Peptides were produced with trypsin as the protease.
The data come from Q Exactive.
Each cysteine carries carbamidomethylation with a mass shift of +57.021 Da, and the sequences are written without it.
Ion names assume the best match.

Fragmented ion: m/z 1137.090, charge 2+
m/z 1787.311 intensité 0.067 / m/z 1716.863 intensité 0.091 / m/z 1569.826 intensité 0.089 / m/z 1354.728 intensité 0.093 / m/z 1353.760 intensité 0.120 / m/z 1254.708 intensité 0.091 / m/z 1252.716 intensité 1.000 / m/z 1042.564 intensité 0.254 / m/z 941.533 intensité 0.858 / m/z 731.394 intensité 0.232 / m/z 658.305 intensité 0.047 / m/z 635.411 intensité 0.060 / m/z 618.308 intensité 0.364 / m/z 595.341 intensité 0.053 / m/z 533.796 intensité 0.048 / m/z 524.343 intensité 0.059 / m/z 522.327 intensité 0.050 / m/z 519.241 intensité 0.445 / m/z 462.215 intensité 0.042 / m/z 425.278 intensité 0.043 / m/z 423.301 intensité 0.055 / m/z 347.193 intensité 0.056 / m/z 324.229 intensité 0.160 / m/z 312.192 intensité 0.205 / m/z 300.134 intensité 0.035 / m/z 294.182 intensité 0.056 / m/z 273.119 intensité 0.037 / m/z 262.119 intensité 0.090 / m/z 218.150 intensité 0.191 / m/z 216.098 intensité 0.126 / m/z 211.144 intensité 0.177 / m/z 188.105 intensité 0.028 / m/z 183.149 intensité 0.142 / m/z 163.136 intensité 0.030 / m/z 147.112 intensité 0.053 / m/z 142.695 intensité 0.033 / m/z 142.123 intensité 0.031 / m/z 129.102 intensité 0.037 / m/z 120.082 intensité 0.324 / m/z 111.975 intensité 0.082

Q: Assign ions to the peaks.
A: 120.082 = Imm-F; 129.102 = y1-H2O; 147.112 = y1; 183.149 = PI-CO internal; 188.105 = NT-CO internal; 211.144 = PI internal; 216.098 = NT internal; 218.150 = y2; 262.119 = FN internal; 273.119 = NTG internal; 294.182 = TPI-H2O internal; 312.192 = TPI internal; 324.229 = PII internal; 347.193 = y3; 425.278 = ITPI internal; 462.215 = y4; 519.241 = y5; 522.327 = PITPI internal; 595.341 = PIIVGD internal; 618.308 = y6; 635.411 = PITPII internal; 731.394 = y7; 941.533 = y9; 1042.564 = y10; 1252.716 = y12; 1353.760 = y13; 1569.826 = y15

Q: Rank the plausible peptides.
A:
- LGFNTGNSETPITPIIVGDEAK [very high, 99%]

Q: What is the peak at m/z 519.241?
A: That peak, m/z 519.241, is y5: the last 5 residues (GDEAK), charge 1+.